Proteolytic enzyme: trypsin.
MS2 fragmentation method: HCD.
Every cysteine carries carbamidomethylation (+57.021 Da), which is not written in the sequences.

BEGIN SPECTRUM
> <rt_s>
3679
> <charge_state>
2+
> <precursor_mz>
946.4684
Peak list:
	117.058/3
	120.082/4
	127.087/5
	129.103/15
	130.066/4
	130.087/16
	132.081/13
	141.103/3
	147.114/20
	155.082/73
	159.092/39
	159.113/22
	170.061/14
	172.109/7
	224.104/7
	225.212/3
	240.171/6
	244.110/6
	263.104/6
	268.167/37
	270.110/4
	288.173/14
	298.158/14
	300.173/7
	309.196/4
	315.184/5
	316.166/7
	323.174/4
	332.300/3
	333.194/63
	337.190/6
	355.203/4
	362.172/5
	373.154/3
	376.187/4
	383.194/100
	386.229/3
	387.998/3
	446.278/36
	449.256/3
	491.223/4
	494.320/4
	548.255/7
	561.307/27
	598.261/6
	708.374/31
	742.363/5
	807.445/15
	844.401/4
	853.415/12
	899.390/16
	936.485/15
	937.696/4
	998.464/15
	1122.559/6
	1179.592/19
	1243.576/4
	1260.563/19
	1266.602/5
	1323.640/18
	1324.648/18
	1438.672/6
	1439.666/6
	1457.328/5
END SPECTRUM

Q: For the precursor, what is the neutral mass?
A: 1890.922 Da, from (m/z − 1.00728) × 2.

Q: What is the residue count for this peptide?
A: Residues: 17.

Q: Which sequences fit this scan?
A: SVPGLDGSGWEVFDIWK
Reliability: 0.99
Other contenders: -

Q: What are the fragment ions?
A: 147.114 y_1 | 333.194 y_2 | 446.278 y_3 | 561.307 y_4 | 708.374 y_5 | 807.445 y_6 | 936.485 y_7 | 1122.559 y_8 | 1179.592 y_9 | 1266.602 y_10 | 1323.640 y_11 | 1438.672 y_12 | 853.415 y_15^2 | 129.103 y_1-18 | 130.087 y_1-17 | 315.184 y_2-18 | 316.166 y_2-17 | 844.401 y_15-18^2 | 323.174 b_4-18 | 159.113 a_2 | 127.087 PG-28 internal | 155.082 PG internal | 244.110 GW internal | 263.104 FD internal | 268.167 PGL internal | 300.173 IW internal | 362.172 VFD internal | 373.154 GWE internal | 376.187 EVF internal | 383.194 PGLD internal | 120.082 imm(F) | 159.092 imm(W) | 1324.648 y_11 M+1 | 1439.666 y_12 M+1

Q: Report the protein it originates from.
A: Growth/differentiation factor 5 (GDF5, P43026), residues 282 to 298.

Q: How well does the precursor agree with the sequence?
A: theoretical_mz=946.4649; error=+3.7 ppm.

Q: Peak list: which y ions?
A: y1, y2, y3, y4, y5, y6, y7, y8, y9, y10, y11, y12 and y15.